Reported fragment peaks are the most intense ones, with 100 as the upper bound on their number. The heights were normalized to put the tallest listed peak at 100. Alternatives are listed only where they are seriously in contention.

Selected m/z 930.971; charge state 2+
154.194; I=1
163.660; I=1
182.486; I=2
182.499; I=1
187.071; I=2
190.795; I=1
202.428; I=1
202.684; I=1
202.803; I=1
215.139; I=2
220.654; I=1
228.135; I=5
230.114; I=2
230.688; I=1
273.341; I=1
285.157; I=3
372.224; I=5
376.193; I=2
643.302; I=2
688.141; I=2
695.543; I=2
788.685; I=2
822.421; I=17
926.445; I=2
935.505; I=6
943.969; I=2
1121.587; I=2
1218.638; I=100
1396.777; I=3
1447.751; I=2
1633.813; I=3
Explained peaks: 822.42 (y8), 935.51 (y9 +L), 1121.59 (y10 +W), 1218.64 (y11 +P), 1447.75 (y13 +TQ), 1633.81 (y15 +GE), 228.14 (b2 +IN), 285.16 (b3 +G), 643.30 (b6 +ETQ), 926.45 (b8 +PW), 187.07 (int GE), 230.11 (int TQ)
Candidate sequences: {"INGETQPWLSTSTEGLK": "high"}
Mods: none | Formula: C81H129N21O29 | Monoisotopic mass: 1859.9265 Da | Backbone bonds with an ion: 7 of 16 | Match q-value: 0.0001 | Protein match: Interferon regulatory factor 2-binding protein 2 (Irf2bp2, E9Q1P8) | Position in protein: 355-371 | Taxon: Mus musculus | Neutral mass: 1859.927 Da | Order not shown by the fragments: I1-N2, T5-Q6, S10-K17

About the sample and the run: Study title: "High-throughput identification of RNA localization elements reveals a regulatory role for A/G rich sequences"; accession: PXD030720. The biological material was derived from Mus musculus. Desthiobiotinylated in vitro transcribed RNA probes on streptavidin beads incubated with differentiated CAD or N2a cell lysate; eluates TCA-precipitated, microwave-assisted trypsin digestion; nanoAcquity UPLC with Q Exactive, HCD; MaxQuant label-free. Sample details: material: RNA pull-down eluate from differentiated neuronal cell lysate; extract: desthiobiotinylated RNA affinity purification. The proteins were cleaved with trypsin. Spectra from Q Exactive HF. The software merged each recognised isotope cluster into one peak at charge 1.